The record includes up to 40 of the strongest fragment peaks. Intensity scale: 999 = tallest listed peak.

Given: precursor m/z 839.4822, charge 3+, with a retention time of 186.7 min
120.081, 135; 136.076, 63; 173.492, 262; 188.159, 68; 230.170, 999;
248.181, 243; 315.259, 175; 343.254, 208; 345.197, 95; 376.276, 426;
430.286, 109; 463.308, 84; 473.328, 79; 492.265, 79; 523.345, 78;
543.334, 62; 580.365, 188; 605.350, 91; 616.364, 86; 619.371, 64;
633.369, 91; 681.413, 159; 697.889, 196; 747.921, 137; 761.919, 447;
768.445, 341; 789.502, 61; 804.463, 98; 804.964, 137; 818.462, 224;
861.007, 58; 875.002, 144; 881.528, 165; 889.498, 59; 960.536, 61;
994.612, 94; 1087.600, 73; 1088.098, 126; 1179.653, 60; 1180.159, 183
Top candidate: [+229.1629]-ISWYK[+229.1629]EEQLLSTGFK[+229.1629] (confidence 99%)
Mass error: -1.9 ppm
Share of listed intensity explained: 71%
Neutral mass: 2515.425 Da
Stretches of unproven order: Y4-E6
Assigned peaks:
  376.276 y1+ +K[+229.1629]
  523.345 y2+ +F
  580.365 y3+ +G
  681.413 y4+ +T
  768.445 y5+ +S
  881.528 y6+ +L
  994.612 y7+ +L
  1087.600 y14++
  343.254 b1+ +[+229.1629]-I
  430.286 b2+ +S
  616.364 b3+ +W
  633.369 b6++ +YK[+229.1629]E
  697.889 b7++ +E
  761.919 b8++ +Q
  818.462 b9++ +L
  875.002 b10++ +L
  960.536 b12-NH3++
  315.259 a1+
  120.081 immonium F
  136.076 immonium Y
  230.170 cleaved tag
  1088.098 y14++ isotope

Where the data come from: Material from Sus scrofa domesticus was analysed. Conditions of this sample: strain: Large White; material: myocardial tissue. Protease used: trypsin. Precursors were fragmented using HCD; instrument: Orbitrap Fusion.